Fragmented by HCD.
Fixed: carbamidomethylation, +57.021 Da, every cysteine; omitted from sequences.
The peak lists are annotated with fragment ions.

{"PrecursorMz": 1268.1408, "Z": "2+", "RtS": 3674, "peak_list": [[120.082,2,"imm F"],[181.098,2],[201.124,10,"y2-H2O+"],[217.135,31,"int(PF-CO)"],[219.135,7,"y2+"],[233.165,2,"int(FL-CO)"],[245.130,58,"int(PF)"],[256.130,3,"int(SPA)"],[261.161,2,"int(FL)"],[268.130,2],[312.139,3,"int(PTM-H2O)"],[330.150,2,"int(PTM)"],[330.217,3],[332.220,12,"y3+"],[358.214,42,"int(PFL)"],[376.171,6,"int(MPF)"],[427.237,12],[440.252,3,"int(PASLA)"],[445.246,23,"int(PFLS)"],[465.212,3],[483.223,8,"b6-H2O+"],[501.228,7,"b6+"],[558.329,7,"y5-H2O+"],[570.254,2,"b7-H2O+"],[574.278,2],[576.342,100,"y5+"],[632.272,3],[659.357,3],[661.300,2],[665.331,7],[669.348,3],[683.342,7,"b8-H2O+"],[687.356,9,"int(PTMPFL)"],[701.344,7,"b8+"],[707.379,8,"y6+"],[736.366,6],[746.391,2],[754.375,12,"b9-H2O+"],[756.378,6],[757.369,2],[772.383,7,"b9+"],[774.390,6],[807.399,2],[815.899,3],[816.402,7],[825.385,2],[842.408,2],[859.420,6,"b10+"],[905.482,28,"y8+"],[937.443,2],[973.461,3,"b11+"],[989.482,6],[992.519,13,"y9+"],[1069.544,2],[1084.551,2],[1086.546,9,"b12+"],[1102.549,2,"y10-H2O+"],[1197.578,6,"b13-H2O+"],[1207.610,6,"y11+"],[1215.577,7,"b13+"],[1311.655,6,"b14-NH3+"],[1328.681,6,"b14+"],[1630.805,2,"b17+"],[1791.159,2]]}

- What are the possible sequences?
  STGSPASLASNLEISQSPTMPFLSL
Estimated confidence: almost certain
Could also be: none in contention

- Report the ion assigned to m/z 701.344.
  The signal at m/z 701.344 corresponds to b8+, namely the first 8 residues (STGSPASL), charge 1+.